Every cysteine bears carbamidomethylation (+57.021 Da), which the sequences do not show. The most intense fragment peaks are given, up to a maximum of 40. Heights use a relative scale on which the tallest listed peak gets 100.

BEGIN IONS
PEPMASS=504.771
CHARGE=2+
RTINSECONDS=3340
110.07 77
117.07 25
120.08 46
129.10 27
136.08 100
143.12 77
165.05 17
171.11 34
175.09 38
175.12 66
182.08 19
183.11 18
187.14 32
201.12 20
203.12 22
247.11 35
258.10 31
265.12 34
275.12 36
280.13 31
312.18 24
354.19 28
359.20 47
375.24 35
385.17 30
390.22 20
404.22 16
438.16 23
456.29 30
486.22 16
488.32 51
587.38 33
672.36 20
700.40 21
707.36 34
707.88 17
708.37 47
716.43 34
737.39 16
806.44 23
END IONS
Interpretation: EYEVITVR (very high)
Modifications: none
Formula: C45H73N11O15
Intensity explained: 26%
Cleavages seen: 5 of 7
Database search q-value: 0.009
Protein: Transcription elongation factor GreA (greA, Q1LLA5)
Location: 164-171
Residues whose order the peaks leave open: E1-Y2, T6-V7
Peaks accounted for: Imm-Y = 136.08, y1 = 175.12, a2 = 265.12, y3 = 375.24, y4 = 488.32, y5 = 587.38, y6 = 716.43

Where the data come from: The biological material was derived from Cupriavidus metallidurans CH34. Sample details: medium: Tris-buffered mineral salt medium with sodium gluconate. Digestion of the proteins employed trypsin. Spectra were acquired by HCD fragmentation; the instrument was Orbitrap Exploris 480.